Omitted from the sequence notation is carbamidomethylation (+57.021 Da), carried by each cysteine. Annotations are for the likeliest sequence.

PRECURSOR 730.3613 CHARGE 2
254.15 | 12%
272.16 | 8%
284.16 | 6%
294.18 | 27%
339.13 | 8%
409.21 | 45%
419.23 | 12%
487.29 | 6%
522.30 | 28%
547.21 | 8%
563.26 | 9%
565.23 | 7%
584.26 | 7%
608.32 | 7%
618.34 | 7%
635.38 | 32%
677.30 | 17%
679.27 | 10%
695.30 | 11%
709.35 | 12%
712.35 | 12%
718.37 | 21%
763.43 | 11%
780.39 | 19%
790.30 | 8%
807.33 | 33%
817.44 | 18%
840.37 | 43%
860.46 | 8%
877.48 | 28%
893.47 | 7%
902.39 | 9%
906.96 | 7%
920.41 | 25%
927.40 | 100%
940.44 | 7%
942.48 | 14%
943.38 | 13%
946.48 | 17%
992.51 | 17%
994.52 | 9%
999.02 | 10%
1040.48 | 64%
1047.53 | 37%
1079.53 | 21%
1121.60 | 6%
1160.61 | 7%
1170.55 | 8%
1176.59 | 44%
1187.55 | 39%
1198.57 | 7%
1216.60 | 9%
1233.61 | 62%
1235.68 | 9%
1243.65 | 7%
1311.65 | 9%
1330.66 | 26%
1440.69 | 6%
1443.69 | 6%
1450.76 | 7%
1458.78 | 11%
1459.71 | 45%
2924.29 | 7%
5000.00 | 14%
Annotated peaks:
y2 +FK 294.18
y3 +D 409.21
y4 +I 522.30
y5 +L 635.38
y6 +Q 763.43
y7 +N 877.48
y8 +D 992.51
y9 +S 1079.53
y10 +P 1176.59
y11 +G 1233.61
y12 +P 1330.66
y11-17 1216.60
b6-18 565.23
b7-18 679.27
b8-18 807.33
b9-18 920.41
precursor 1459.71
Suggested sequence: EPGPSDNQLIDFK
Certainty: 0.50
Next best: EPGPSDNQILDFK (0.50)
These differ only by I and L, which have the same mass.

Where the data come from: Material from Adineta vaga was analysed. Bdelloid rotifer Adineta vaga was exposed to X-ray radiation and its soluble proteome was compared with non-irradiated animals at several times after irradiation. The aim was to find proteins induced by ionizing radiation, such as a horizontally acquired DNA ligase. The enzyme used for digestion was trypsin. Analysis was carried out on timsTOF Pro.